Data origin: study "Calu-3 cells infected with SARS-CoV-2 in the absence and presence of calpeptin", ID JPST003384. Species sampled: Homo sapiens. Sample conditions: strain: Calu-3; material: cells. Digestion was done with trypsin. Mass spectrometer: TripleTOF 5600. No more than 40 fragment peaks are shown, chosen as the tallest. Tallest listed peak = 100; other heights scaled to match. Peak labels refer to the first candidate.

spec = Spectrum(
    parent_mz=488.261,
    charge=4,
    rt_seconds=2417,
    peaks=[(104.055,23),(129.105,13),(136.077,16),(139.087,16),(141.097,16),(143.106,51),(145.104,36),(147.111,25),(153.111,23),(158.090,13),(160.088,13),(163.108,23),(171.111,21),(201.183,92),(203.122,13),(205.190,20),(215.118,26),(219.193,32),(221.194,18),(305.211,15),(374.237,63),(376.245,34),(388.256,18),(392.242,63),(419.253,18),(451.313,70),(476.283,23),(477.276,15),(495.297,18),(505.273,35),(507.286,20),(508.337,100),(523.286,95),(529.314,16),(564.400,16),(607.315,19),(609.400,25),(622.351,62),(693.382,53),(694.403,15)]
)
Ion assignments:
y1: 451.31
y2: 508.34
b1: 392.24
b2: 523.29
b3: 622.35
b4: 693.38
b2-H2O: 505.27
a2: 495.30
internal VA: 171.11
immonium M: 104.06
whole tag: 305.21
Candidates, best first:
  [iTRAQ8plex]-SMVAVMDSDTTGK[iTRAQ8plex]: very high
Monoisotopic mass: 1949.0059 Da | Bonds covered: 6 of 12 | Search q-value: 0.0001 | Measured neutral mass: 1949.015 Da | Residues the ladder does not order: V5-T11